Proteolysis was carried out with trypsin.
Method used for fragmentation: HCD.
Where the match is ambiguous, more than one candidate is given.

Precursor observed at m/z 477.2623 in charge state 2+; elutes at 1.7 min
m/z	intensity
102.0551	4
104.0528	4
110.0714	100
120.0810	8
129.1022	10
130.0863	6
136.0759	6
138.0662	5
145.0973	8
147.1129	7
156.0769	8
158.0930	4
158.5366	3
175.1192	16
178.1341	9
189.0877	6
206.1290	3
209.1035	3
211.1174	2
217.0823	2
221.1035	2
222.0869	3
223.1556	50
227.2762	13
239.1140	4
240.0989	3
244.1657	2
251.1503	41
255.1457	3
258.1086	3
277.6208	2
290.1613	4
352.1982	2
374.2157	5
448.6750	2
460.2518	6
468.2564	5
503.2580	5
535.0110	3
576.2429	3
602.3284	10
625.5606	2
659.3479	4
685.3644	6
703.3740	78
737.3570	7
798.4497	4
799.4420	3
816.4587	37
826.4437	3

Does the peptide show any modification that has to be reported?
Negative.

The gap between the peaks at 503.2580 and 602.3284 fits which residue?
The step is 99.0704; valine (V) has residue mass 99.0684 and matches it.

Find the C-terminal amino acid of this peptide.
Arginine (R).

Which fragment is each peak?
175.12 -> y1+ +R, 374.22 -> y3+ +QA, 503.26 -> y4+ +E, 602.33 -> y5+ +V, 703.37 -> y6+ +T, 816.46 -> y7+ +L, 251.15 -> b2+ +HL, 352.20 -> b3+ +T, 158.09 -> y1-NH3+, 685.36 -> y6-H2O+, 798.45 -> y7-H2O+, 223.16 -> a2+, 468.26 -> prec-H2O++, 240.10 -> internal EQ-H2O, 258.11 -> internal EQ, 102.06 -> immonium E, 110.07 -> immonium H

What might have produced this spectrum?
HLTVEQAR - high

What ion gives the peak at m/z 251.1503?
m/z 251.1503 = b2+; the first 2 residues (HL), charge 1+.

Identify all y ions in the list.
y1, y3, y4, y5, y6 and y7.

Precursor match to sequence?
Since the calculated m/z is 477.2618, the error works out to +1.1 ppm.

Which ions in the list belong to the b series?
b2 and b3.